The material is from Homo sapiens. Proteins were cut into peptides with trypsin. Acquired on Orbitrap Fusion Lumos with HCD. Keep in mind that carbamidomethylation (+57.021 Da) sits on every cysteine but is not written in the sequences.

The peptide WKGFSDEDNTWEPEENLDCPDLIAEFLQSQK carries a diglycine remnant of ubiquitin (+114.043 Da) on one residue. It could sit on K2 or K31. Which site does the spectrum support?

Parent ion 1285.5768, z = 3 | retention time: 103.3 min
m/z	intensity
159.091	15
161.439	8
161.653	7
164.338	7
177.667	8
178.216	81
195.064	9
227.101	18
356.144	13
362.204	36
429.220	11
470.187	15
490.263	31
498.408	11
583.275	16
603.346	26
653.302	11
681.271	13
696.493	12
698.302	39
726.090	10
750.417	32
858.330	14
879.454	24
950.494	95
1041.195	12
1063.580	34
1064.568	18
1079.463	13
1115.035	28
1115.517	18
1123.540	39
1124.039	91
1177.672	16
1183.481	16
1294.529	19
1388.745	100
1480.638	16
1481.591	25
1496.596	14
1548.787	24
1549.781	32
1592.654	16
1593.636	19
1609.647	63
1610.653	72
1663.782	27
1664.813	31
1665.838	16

Answer: K2 (WK(gg)GFSDEDNTWEPEENLDCPDLIAEFLQSQK). Modification at K2 explains y8+ at 950.494, y12+ at 1388.745 and b12+ at 1609.647; modification at K31 does not.

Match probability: 99%
Marked peaks: 159.091: immonium W | 227.101: int. EP | 356.144: int. EPE | 362.204: y3+ | 429.220: b2+ | 470.187: int. PEEN | 490.263: y4+ | 583.275: int. PEENL | 603.346: y5+ | 698.302: int. PEENLD | 750.417: y6+ | 879.454: y7+ | 950.494: y8+ | 1063.580: y9+ | 1079.463: b8+ | 1115.035: y19-NH3++ | 1123.540: y19++ | 1124.039: y19++ isotope | 1294.529: b10+ | 1388.745: y12+ | 1480.638: b11+ | 1548.787: y13+ | 1549.781: y13+ isotope | 1592.654: b12-NH3+ | 1609.647: b12+ | 1610.653: b12+ isotope | 1663.782: y14+